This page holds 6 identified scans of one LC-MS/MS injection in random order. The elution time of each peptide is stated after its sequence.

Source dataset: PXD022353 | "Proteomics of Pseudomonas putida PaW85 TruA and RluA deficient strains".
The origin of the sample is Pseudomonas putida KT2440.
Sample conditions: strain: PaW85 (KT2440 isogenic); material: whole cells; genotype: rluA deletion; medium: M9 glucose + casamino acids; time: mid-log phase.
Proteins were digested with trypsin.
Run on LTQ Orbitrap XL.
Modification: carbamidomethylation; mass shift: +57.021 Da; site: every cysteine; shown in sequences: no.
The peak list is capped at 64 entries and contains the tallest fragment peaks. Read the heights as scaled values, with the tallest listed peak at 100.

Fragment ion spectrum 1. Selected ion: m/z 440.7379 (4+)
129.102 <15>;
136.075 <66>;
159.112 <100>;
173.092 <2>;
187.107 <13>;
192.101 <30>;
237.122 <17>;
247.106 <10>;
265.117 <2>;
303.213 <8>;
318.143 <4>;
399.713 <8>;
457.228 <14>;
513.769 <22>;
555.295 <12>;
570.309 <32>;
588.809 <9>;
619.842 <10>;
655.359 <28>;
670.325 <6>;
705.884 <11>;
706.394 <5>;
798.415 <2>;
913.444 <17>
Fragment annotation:
303.213  y2
555.295  y4
670.325  y5
798.415  y6
399.713  y6^2+
913.444  y7
457.228  y7^2+
513.769  y8^2+
570.309  y9^2+
619.842  y10^2+
655.359  y11^2+
705.884  y12^2+
187.107  b2
129.102  y1-H2O
159.112  a2
173.092  int TA
237.122  int YT-CO
247.106  int YT-H2O
265.117  int YT
136.075  imm Y
Candidate sequences: {"SVYTAVLIDKDHDRK": "very strong, 99%"}
RT (min): 80.1

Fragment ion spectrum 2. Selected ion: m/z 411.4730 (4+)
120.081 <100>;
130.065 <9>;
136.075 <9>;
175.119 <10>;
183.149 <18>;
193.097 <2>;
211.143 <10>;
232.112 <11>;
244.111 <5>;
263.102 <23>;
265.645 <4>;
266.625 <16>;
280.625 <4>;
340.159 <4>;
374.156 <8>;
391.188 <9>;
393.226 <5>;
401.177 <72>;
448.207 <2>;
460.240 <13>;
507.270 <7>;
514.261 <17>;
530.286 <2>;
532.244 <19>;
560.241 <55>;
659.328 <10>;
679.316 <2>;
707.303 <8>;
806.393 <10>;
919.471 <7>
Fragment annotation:
175.119  y1
393.226  y3
530.286  y4
265.645  y4^2+
659.328  y5
806.393  y6
919.471  y7
460.240  y7^2+
401.177  b3
514.261  b4
183.149  int IP-CO
211.143  int IP
120.081  imm F
Candidate sequences: {"REDIPLLFEHFAR": "very strong, 99%"}
RT (min): 178.4

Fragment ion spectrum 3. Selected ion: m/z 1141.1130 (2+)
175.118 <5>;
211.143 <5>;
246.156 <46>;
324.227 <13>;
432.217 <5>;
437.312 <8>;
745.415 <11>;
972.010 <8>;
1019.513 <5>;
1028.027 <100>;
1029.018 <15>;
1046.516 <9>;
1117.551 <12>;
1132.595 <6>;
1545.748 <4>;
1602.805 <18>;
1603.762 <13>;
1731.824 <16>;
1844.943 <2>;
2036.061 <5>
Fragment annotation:
175.118  y1
246.156  y2
432.217  y4
745.415  y7
1046.516  y9
1117.551  y10
1545.748  y14
1602.805  y15
1731.824  y16
1028.027  y19^2+
324.227  b3
437.312  b4
2036.061  b19
1019.513  y19-NH3^2+
1132.595  prec-NH3^2+
211.143  int LP
Candidate sequences: {"LLPLLEGGENKAWDTLVADAR": "very strong, 99%"}
RT (min): 227.1

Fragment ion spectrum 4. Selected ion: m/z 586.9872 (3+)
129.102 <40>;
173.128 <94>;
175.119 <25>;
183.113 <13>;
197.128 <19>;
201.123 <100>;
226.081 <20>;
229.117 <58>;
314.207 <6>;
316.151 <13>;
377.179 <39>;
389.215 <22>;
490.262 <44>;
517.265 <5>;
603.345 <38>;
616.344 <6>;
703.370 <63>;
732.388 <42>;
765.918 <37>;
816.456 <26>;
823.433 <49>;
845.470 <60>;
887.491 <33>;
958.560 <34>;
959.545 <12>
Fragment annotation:
175.119  y1
377.179  y3
490.262  y4
603.345  y5
732.388  y6
845.470  y7
958.560  y8
765.918  y13^2+
823.433  y14^2+
229.117  b2
316.151  b3
201.123  a2
314.207  int LIS
Candidate sequences: {"IDSLDEKILELISDR": "very strong, 99%"}
RT (min): 237.7

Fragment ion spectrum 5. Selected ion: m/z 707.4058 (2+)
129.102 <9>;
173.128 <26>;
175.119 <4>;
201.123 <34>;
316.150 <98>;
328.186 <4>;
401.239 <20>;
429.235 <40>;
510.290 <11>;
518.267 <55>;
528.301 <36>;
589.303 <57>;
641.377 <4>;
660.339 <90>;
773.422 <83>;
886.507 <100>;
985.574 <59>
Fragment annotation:
175.119  y1
518.267  y5
589.303  y6
660.339  y7
773.422  y8
886.507  y9
985.574  y10
201.123  b2
316.150  b3
429.235  b4
528.301  b5
641.377  b6
510.290  b5-H2O
173.128  a2
401.239  a4
328.186  int DIV
Candidate sequences: {"SLDIVILAAGQGTR": "very strong, 99%"}
RT (min): 176.5

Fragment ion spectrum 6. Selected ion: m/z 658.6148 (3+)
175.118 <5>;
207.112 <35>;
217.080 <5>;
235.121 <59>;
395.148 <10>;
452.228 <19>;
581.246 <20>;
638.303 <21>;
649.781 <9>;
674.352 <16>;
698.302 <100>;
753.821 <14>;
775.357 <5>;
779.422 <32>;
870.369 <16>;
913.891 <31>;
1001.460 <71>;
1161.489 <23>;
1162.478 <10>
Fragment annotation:
175.118  y1
452.228  y4
638.303  y5
775.357  y6
1001.460  y8
1161.489  y9
581.246  y9^2+
649.781  y10^2+
698.302  y11^2+
870.369  y14^2+
913.891  y15^2+
753.821  y12-NH3^2+
207.112  a2
217.080  int DT
235.121  int PH
395.148  int PHC
Candidate sequences: {"FSDTQPHCPEHWGGYR": "very strong, 99%"}
RT (min): 83.5